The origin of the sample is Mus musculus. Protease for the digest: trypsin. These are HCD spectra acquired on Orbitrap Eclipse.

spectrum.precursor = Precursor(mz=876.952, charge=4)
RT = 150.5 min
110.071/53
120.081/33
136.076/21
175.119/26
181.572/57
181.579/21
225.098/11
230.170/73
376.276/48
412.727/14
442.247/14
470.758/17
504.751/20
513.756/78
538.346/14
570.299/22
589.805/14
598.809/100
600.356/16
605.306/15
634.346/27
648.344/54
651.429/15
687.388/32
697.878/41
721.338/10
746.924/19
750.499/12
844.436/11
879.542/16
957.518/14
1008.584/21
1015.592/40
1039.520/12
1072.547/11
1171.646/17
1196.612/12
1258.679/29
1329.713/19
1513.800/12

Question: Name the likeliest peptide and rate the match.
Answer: (tmt)-GIEASHSDLGVVFTGVETM(ox)ASYEEVLHLLR
Certainty: 0.99

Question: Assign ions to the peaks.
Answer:
* 175.119 = y1
* 538.346 = y4
* 651.429 = y5
* 750.499 = y6
* 879.542 = y7
* 1008.584 = y8
* 1171.646 = y9
* 1258.679 = y10
* 1329.713 = y11
* 600.356 = b4
* 687.388 = b5
* 412.727 = b6^2+
* 513.756 = b8^2+
* 570.299 = b9^2+
* 1196.612 = b10
* 598.809 = b10^2+
* 648.344 = b11^2+
* 697.878 = b12^2+
* 1513.800 = y13-CH4SO
* 504.751 = b8-H2O^2+
* 589.805 = b10-H2O^2+
* 225.098 = internal-SH
* 110.071 = imm H
* 120.081 = imm F
* 136.076 = imm Y
* 230.170 = cleaved tag

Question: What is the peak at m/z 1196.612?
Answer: Assignment for m/z 1196.612: b10, i.e. the first 10 residues (GIEASHSDLG), charge 1+.